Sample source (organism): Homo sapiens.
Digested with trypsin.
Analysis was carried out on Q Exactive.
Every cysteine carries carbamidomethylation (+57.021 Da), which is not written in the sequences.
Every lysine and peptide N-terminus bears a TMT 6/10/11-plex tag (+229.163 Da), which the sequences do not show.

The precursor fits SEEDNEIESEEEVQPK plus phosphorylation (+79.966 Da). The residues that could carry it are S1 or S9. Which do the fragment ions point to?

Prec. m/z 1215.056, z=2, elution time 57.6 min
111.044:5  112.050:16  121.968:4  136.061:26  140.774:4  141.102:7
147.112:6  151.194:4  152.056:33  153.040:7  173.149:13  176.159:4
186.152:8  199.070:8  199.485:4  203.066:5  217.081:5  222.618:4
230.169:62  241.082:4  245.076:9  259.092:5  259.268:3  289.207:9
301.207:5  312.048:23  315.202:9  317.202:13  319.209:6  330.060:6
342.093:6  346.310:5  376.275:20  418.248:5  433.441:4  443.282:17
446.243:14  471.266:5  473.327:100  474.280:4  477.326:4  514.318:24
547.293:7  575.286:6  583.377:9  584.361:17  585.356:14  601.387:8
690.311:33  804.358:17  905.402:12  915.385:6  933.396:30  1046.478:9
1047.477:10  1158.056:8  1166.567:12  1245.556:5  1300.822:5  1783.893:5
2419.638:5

S9, not S1, is consistent with b4+ at 690.311, b5+ at 804.358 and b6+ at 933.396. The modification is on S9: SEEDNEIES[+79.9663]EEEVQPK.

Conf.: firm
Peak identities: [(230.169, "intact tag"), (289.207, "a1+"), (317.202, "b1+"), (376.275, "y1+"), (418.248, "a2+"), (446.243, "b2+"), (473.327, "y2+"), (547.293, "a3+"), (575.286, "b3+"), (583.377, "y3-H2O+"), (584.361, "y3-NH3+"), (601.387, "y3+"), (690.311, "b4+"), (804.358, "b5+"), (905.402, "a6+"), (915.385, "b6-H2O+"), (933.396, "b6+"), (1046.478, "b7+"), (1047.477, "b7+ M+1")]